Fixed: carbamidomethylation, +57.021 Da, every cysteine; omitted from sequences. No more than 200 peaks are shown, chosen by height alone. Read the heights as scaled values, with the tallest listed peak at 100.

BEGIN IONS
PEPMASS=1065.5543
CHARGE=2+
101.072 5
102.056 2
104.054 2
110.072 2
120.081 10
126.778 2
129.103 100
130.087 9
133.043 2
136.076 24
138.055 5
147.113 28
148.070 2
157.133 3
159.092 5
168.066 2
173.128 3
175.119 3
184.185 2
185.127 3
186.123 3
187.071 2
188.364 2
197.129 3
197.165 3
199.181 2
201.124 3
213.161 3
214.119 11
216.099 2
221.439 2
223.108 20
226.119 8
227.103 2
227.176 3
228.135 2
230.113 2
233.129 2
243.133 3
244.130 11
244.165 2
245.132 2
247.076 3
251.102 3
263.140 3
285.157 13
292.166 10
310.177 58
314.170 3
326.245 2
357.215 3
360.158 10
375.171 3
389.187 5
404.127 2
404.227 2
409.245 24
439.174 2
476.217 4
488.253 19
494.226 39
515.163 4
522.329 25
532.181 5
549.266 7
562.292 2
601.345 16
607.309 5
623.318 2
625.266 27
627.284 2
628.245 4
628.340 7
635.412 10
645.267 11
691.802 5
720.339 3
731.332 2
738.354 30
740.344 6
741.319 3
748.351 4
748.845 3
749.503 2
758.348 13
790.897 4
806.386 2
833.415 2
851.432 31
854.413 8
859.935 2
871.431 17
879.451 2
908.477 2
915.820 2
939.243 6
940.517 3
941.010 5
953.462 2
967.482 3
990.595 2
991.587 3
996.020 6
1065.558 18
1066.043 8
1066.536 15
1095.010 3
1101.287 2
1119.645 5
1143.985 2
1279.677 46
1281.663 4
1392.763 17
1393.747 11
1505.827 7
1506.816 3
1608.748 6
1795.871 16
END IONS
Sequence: SYKDMLICENQLLLVYK
Match probability: 99%
Elemental formula: C96H156N22O28S2; Mass error: +1.9 ppm; Cleavages seen: 13 of 16; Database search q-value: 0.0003
What each peak is: y1-H2O = 129.10 | y2 = 310.18 | y10 = 1279.68 | b4 = 494.23 | b7 = 851.43 | b6 = 738.35 | y1 = 147.11 | b5 = 625.27 | y4 = 522.33 | y3 = 409.25 | imm Y = 136.08 | a2 = 223.11 | int. KDML = 488.25 | precursor++ = 1065.56 | y11 = 1392.76 | int. KD = 244.13 | y2-H2O = 292.17 | y5 = 635.41 | int. DML = 360.16 | y1-NH3 = 130.09 | y12 = 1505.83 | b11++ = 691.80 | y9 = 1119.65 | int. CENQ = 532.18 | y15++ 13C = 941.01 | imm Q = 101.07 | b12++ = 748.35 | b4-H2O = 476.22 | int. LI = 227.18 | b2 = 251.10 | int. VY = 263.14 | b6-H2O = 720.34 | b12++ 13C = 748.85 | int. LV = 213.16 | int. KDM = 375.17 | int. DM = 247.08 | y15++ = 940.52 | y8 = 990.60 | int. LI-CO = 199.18 | imm M = 104.05 | int. CEN = 404.13 | int. LLV = 326.25 | int. ML = 245.13 | imm C(cam) = 133.04 | b7-H2O = 833.42 | imm E = 102.06

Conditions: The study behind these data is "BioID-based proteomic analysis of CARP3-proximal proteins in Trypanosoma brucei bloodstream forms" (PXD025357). Sample organism: Trypanosoma brucei. Recorded for this sample: material: cells; time: bloodstream form. Digestion of the proteins employed trypsin. Mass spectrometer used: Q Exactive. Multiply charged fragments may be listed at their singly charged m/z, since the data were charge-deconvoluted.